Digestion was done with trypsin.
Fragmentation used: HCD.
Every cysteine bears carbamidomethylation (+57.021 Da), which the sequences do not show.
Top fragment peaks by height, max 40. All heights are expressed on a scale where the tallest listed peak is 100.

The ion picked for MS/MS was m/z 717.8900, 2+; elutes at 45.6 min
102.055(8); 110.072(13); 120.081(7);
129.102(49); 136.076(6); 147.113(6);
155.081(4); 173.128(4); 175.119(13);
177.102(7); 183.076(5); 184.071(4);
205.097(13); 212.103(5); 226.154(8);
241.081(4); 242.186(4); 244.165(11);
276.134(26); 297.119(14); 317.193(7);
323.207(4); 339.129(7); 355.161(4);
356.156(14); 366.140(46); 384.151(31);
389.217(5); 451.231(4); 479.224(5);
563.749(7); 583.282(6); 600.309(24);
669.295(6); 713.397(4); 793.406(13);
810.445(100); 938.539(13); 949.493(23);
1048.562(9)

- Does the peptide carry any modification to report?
  Yes, this peptide has cyclisation to pyroglutamate on the N-terminus.

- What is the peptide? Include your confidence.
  {"[-17.0265]-QANSLKPLPGEAAR": "confident, 99%"}

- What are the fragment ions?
  810.445,y8
366.140,b4-H2O
384.151,b4
600.309,y6
356.156,a4
297.119,b3
938.539,y9
175.119,y1
102.055,immonium E
226.154,internal-KP
317.193,y3
583.282,y6-NH3
479.224,b5-H2O
183.076,b2
242.186,internal-LK
713.397,y7
155.081,a2
355.161,internal-PGEA

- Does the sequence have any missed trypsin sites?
  Missed sites: 0.